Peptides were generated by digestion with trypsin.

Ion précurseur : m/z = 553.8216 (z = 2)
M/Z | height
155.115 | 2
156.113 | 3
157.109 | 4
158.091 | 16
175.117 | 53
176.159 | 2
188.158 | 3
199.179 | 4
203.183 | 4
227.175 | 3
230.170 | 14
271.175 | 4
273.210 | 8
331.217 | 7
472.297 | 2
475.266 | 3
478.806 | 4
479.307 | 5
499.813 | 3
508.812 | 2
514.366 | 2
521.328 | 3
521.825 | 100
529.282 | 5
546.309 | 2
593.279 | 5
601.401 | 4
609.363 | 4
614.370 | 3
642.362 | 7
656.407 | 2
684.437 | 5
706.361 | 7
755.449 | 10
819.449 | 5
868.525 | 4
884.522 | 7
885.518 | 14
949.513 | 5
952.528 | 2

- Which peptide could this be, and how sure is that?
  (tmt)-EM(ox)SLLLR [0.99]

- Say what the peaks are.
  y1-H2O (157.109), y1-NH3 (158.091), y1 (175.117), intact tag (230.170), y2-NH3 (271.175), a1 (331.217), y4 (514.366), prec-CH4SO 2+ (521.825), b3-CH4SO (529.282), b3 (593.279), y5 (601.401), b4-CH4SO (642.362), y6-CH4SO (684.437), b4 (706.361), b5-CH4SO (755.449), b5 (819.449), b6-CH4SO (868.525)

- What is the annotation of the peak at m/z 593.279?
  For m/z 593.279, the assignment is b3: the first 3 residues (EMS), charge 1+.

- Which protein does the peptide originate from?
  ATP synthase subunit alpha, chloroplastic (atpA, A0A0S2IDE6, Haematococcus lacustris), residues 273 to 279; number of other genes with the same peptide: 1.

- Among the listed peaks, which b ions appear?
  b3, b4 and b5.

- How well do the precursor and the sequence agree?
  Expected m/z 553.8257; deviation -7.4 ppm.